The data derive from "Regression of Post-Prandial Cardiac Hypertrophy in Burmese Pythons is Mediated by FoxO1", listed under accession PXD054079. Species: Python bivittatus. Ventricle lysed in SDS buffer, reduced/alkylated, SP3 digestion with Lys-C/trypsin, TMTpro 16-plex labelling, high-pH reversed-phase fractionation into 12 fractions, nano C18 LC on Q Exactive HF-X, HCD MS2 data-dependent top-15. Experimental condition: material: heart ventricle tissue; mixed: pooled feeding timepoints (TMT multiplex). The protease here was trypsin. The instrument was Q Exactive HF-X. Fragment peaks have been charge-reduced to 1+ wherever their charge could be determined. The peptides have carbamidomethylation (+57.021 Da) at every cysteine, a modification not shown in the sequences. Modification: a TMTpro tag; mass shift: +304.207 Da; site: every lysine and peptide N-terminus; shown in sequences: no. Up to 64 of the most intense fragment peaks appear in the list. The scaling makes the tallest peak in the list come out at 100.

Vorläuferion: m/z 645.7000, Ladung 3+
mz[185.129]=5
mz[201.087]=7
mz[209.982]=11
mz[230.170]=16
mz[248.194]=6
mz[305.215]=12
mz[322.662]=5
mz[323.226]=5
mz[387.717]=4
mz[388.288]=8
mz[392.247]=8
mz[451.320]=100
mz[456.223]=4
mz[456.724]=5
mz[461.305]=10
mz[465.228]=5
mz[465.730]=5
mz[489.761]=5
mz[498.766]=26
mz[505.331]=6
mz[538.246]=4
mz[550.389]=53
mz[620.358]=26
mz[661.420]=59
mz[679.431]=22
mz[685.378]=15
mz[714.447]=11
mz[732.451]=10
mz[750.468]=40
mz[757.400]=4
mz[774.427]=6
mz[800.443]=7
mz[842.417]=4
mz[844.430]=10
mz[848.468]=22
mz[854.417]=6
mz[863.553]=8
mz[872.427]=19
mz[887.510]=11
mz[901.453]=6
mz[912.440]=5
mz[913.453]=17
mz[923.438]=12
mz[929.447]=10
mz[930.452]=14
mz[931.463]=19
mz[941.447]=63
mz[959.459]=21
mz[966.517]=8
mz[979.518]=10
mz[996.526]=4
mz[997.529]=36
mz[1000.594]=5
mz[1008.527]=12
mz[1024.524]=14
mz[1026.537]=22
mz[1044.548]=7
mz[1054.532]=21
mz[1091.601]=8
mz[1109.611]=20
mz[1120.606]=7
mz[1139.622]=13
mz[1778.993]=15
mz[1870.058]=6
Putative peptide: unknown